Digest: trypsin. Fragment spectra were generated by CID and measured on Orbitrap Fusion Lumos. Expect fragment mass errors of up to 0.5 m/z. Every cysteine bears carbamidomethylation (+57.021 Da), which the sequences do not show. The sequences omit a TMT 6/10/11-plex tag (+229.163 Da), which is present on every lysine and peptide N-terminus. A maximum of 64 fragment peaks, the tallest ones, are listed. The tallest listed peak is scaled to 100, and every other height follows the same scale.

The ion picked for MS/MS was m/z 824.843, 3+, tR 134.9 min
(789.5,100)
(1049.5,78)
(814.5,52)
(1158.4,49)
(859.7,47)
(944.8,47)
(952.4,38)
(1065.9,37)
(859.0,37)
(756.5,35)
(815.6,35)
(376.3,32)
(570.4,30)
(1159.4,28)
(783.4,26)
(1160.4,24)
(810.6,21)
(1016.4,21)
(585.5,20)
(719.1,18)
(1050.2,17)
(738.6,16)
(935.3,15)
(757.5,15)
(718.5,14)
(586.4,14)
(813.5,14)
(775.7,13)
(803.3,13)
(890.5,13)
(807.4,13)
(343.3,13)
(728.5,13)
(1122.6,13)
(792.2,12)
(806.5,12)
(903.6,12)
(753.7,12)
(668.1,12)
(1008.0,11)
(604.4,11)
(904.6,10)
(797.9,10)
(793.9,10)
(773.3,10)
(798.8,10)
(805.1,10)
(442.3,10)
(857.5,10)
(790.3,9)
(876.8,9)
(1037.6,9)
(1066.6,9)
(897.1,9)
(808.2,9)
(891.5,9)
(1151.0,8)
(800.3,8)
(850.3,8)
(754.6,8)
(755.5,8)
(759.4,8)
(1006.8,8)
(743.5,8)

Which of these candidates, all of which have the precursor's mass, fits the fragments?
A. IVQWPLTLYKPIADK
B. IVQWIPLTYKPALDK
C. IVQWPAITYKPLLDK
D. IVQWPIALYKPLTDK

Answer C: IVQWPAITYKPLLDK.

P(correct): 99%
Identified fragments: b1 343.3; y1 376.3; b2 442.3; b3 570.4; y3 604.4; y7++ 668.1; y8++ 718.5; b4 756.5; b4 M+1 757.5; y10++ 810.6; y5 814.5; y5 M+1 815.6; y11++ 859.0; b12++ 935.3; y12++ 952.4; y13++ 1016.4; b7 1037.6; b14++ 1049.5; y14++ 1065.9